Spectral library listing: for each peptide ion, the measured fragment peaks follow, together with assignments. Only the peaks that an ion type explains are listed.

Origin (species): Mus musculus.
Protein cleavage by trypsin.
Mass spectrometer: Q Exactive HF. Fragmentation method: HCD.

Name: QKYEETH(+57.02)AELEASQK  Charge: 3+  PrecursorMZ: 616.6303
[129.102, 1.000] = y1-H2O, [130.087, 0.124] = y1-NH3, [136.076, 0.070] = immonium Y, [147.113, 0.227] = y1, [239.150, 0.264] = b2-H2O, [240.133, 0.262] = b2-NH3, [258.144, 0.070] = y2-NH3, [362.204, 0.076] = y3, [403.200, 0.077] = b3-NH3, [433.242, 0.058] = y4,
[478.218, 0.063] = b7-H2O²⁺, [535.272, 0.072] = y9²⁺, [578.265, 0.069] = b9-H2O²⁺, [578.751, 0.046] = b9-NH3²⁺, [585.790, 0.097] = y10²⁺, [610.631, 0.284] = precursor-H2O³⁺, [610.959, 0.418] = precursor-NH3³⁺, [635.300, 0.047] = b10-NH3²⁺, [650.319, 0.079] = y11²⁺, [675.370, 0.079] = y6,
[699.322, 0.054] = b11-H2O²⁺, [699.823, 0.078] = b11-NH3²⁺, [705.830, 0.046] = y12-H2O²⁺, [714.840, 0.066] = y12²⁺, [715.341, 0.076] = y12²⁺ M+1, [734.844, 0.085] = b12-H2O²⁺, [796.366, 0.254] = y13²⁺, [804.414, 0.083] = y7, [875.454, 0.127] = y8
Match confidence: fairly confident